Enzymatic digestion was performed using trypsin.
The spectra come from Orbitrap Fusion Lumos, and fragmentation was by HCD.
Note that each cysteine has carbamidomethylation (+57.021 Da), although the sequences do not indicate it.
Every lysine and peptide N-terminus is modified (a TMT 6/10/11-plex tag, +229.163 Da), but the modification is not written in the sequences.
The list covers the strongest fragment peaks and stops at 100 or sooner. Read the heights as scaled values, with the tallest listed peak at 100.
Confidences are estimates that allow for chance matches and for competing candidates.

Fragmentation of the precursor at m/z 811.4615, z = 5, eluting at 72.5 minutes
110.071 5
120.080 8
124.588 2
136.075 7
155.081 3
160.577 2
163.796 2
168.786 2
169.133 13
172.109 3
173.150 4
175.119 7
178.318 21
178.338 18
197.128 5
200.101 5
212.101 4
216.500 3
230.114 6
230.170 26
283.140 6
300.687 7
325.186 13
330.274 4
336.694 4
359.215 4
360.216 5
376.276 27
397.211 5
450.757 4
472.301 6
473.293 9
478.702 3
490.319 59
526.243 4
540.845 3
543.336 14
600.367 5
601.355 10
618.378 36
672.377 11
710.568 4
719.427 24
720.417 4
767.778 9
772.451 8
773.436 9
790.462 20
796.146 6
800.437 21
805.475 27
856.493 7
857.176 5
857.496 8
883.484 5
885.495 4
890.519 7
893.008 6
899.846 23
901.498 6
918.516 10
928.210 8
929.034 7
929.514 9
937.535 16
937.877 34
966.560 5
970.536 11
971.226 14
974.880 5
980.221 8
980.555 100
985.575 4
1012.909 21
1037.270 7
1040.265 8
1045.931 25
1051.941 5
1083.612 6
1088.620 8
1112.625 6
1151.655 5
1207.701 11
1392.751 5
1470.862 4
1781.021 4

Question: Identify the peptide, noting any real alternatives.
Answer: ELAEQLGLSTGEKEKLPGELEPVQATQNK
Confidence: 99%

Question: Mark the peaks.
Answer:
- 155.081: PG internal
- 169.133: PV-28 internal
- 172.109: QA-28 internal
- 197.128: PV internal
- 200.101: QA internal
- 212.101: TQ-18 internal
- 230.114: TQ internal
- 230.170: cleaved tag
- 325.186: PVQ internal
- 359.215: b1
- 360.216: y4^2+
- 376.276: y1
- 397.211: LPGE internal
- 450.757: y6-18^2+
- 472.301: b2
- 473.293: y2-17
- 490.319: y2
- 543.336: b3
- 600.367: y3-18
- 601.355: y3-17
- 618.378: y3
- 672.377: b4
- 719.427: y4
- 767.778: b15^3+
- 772.451: y5-18
- 773.436: y5-17
- 790.462: y5
- 800.437: b5
- 805.475: b16^3+
- 899.846: b19^3+
- 901.498: y6-17
- 918.516: y6
- 928.210: y19^3+
- 937.535: b20^3+
- 937.877: b20^3+ 13C
- 970.536: b7
- 980.555: b21^3+
- 1012.909: b22^3+
- 1045.931: b23^3+
- 1083.612: b8
- 1088.620: b24^3+
- 1207.701: b16^2+

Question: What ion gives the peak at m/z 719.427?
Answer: That's y4 at m/z 719.427, in other words the last 4 residues (TQNK), charge 1+.